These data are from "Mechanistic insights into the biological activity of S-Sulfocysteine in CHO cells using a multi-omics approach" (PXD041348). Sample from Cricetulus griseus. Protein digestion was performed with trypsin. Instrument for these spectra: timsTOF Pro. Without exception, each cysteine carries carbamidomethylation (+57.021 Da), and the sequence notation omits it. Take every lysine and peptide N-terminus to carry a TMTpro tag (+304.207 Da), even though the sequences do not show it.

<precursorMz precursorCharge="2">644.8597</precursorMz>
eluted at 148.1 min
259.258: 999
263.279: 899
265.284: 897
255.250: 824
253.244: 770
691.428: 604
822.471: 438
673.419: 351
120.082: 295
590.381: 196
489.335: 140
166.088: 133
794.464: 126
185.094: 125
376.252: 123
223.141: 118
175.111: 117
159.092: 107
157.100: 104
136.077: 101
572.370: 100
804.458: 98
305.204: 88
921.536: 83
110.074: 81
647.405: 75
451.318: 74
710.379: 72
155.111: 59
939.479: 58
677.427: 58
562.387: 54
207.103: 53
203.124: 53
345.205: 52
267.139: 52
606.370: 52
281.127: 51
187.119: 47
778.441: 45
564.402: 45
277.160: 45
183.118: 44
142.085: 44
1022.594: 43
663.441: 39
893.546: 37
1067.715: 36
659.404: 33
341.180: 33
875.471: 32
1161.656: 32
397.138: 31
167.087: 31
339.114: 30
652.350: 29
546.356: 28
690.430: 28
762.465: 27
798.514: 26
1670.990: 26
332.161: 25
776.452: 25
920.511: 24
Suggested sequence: ALTTMVTTF - secure, 99%
PTMs: only the fixed ones
Molecular formula: C52[13C]7H98N10[15N]2O17S
Mass error: -1.6 ppm
Intensity explained: 29%
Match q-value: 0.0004
Measured neutral mass: 1287.705 Da
Cleavage: one end was not made by the enzyme
Order not shown by the fragments: none
Fragment annotation:
mz,ion
120.082,Imm-F
166.088,y1
267.139,y2
332.161,internal-TMV
376.252,b1
489.335,b2
562.387,a3
572.370,b3-H2O
590.381,b3
673.419,b4-H2O
691.428,b4
804.458,b5-H2O
822.471,b5
893.546,a6
921.536,b6
1022.594,b7